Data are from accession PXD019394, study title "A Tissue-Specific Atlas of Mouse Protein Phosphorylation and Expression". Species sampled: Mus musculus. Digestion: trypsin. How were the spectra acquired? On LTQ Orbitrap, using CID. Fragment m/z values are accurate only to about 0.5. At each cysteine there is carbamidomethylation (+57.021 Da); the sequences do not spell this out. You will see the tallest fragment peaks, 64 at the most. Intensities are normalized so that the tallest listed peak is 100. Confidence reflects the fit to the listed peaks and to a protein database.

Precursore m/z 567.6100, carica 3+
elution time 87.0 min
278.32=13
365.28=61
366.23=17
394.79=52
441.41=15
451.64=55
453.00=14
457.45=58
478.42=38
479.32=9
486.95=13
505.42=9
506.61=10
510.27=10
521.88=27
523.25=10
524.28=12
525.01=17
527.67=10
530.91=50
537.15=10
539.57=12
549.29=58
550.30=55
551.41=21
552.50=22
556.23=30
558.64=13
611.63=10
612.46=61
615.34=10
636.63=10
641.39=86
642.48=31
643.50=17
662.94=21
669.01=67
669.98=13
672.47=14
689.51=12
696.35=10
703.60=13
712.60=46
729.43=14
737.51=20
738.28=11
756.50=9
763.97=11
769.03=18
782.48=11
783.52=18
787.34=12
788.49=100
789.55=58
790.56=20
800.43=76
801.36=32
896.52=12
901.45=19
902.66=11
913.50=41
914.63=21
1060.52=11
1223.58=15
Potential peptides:
- N[Deamidated]NEALDAALFYLSMK, probability 0.70
- NN[Deamidated]EALDAALFYLSMK, probability 0.20
Precursor neutral mass: 1699.808 Da
Peak annotations (best match):
mz,ion
788.49,y6
641.39,y5
800.43,b8
669.01,b12^2
612.46,b11^2
365.28,y3
789.55,y6 M+1
457.45,b9^2
451.64,y7^2
394.79,y6^2
530.91,b10^2
712.60,b13^2
913.50,b9
478.42,y4
801.36,b8 M+1
642.48,y5 M+1
662.94,y12-18^2
914.63,b9 M+1
901.45,y7
769.03,b14-18^2
366.23,y3 M+1
1223.58,b11
729.43,b7
703.60,b13-18^2
278.32,y2
486.95,y8^2
1060.52,b10
636.63,y11^2
479.32,y4 M+1